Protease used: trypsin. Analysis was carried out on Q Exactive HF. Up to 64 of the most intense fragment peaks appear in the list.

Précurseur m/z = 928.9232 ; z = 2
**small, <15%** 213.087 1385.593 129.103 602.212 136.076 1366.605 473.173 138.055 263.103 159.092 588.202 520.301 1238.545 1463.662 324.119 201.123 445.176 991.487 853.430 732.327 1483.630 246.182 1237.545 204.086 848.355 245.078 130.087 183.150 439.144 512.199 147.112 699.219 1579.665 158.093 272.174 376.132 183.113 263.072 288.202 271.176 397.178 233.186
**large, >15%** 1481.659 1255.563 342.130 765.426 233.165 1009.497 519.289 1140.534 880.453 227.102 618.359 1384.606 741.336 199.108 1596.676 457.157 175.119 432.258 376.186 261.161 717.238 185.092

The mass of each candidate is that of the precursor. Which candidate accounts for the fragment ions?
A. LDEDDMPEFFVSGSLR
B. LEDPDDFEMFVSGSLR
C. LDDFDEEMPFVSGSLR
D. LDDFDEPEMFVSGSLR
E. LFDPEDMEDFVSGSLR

LFDPEDMEDFVSGSLR, choice E. For the b and y ions, the match counts are 6 for A, 6 for B, 7 for C, 7 for D and 17 for E.

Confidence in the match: near certain, 99%
Fragment annotation: [(1481.66, "y13+"), (1255.56, "y11+"), (342.13, "DPE internal"), (765.43, "y7+"), (233.17, "a2+"), (1009.50, "y9+"), (519.29, "y5+"), (1140.53, "y10+"), (880.45, "y8+"), (227.10, "PE internal"), (618.36, "y6+"), (1384.61, "y12+"), (741.34, "y13++"), (199.11, "PE-CO internal"), (1596.68, "y14+"), (457.16, "DPED internal"), (175.12, "y1+"), (432.26, "y4+"), (376.19, "b3+"), (261.16, "b2+"), (717.24, "PEDMED internal"), (185.09, "DP-CO internal"), (213.09, "DP internal"), (602.21, "PEDME internal"), (1366.61, "y12-H2O+"), (473.17, "PEDM internal"), (263.10, "FD internal"), (1238.55, "y11-NH3+"), (1463.66, "y13-H2O+"), (324.12, "DPE-H2O internal"), (201.12, "SL internal"), (991.49, "y9-H2O+"), (732.33, "y13-H2O++"), (1237.55, "y11-H2O+"), (848.36, "b7+"), (245.08, "ED internal"), (1579.67, "y14-NH3+"), (158.09, "y1-NH3+"), (183.11, "SL-H2O internal"), (288.20, "y2+"), (271.18, "y2-NH3+")]